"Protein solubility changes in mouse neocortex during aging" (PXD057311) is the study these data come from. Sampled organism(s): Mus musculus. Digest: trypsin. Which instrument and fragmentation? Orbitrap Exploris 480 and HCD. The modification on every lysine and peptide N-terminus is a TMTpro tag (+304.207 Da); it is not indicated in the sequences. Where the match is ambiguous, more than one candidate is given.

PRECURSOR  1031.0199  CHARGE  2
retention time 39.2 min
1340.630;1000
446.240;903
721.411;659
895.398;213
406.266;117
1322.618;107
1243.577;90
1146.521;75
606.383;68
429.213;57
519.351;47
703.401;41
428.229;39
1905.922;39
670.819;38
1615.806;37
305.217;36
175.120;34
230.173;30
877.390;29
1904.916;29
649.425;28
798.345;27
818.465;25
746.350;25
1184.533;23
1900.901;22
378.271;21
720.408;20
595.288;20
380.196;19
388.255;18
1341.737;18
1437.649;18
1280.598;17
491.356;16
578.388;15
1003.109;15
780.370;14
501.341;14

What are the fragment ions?
1340.630: y14; 446.240: y4; 721.411: b4; 406.266: b1; 1322.618: y14-18; 1243.577: y13; 1146.521: y12; 606.383: b3; 429.213: y4-17; 519.351: b2; 703.401: b4-18; 428.229: y4-18; 670.819: y14^2; 1615.806: b14; 305.217: tag ion; 175.120: y1; 818.465: b5; 746.350: y7; 378.271: a1; 380.196: internal PPGGA; 1437.649: y15-18; 491.356: a2; 578.388: a3; 501.341: b2-18

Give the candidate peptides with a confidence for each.
TLSDPPGGASQGQDPSSR
ID confidence: firm, 99%

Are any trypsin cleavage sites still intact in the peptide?
None.

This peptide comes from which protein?
Capping protein, Arp2/3 and myosin-I linker protein 3 (Carmil3, Q3UFQ8), residues 865 to 882.

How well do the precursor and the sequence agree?
The m/z calculates to 1031.0120, so the error is +7.6 ppm.